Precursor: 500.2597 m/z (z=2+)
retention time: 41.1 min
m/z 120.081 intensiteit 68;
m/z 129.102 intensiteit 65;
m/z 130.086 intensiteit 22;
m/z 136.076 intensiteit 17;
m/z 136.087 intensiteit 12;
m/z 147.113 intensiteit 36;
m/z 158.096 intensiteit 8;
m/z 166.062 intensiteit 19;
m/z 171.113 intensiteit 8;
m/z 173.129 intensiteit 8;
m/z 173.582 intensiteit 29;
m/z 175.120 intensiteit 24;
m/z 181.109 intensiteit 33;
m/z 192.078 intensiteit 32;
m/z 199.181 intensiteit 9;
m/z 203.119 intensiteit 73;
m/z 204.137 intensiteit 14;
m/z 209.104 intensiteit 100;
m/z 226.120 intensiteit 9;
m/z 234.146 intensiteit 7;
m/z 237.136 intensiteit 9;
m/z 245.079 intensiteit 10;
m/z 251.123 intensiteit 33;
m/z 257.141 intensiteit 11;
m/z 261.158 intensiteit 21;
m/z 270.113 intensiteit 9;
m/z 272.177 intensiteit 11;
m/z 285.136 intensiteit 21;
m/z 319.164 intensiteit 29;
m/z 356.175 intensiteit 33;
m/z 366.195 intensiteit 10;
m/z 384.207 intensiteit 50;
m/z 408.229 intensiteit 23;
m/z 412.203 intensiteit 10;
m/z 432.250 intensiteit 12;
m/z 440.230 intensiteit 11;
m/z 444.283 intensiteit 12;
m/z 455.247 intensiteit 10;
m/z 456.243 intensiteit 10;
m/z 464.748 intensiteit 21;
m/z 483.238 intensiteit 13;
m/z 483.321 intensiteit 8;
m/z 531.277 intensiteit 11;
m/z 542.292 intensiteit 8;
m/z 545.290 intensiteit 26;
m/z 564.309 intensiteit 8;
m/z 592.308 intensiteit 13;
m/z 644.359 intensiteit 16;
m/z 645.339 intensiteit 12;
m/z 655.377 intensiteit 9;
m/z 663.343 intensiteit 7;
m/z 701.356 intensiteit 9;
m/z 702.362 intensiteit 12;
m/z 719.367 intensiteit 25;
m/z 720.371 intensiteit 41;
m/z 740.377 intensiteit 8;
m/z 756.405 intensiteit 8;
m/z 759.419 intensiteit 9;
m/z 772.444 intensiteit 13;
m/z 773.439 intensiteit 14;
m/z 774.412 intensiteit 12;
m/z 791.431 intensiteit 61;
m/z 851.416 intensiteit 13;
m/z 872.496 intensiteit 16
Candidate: AHFVHFNK (confidence 99%)
Modified residues: none
Share of listed intensity explained: 48%
Bond coverage: 7 of 7
Residues whose order the peaks leave open: none
Annotated peaks:
- 120.081: imm(F)
- 129.102: y1-18
- 130.086: y1-17
- 147.113: y1
- 181.109: a2
- 209.104: b2
- 261.158: y2
- 356.175: b3
- 384.207: internal HFV
- 408.229: y3
- 455.247: b4
- 456.243: y7-17(2+)
- 464.748: y7(2+)
- 531.277: internal FVHF
- 545.290: y4
- 564.309: a5
- 592.308: b5
- 644.359: y5
- 774.412: y6-17
- 791.431: y6

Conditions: Species sampled: Mus musculus. The proteins had been digested by trypsin. Acquisition details: instrument Orbitrap Fusion ETD, fragmentation HCD.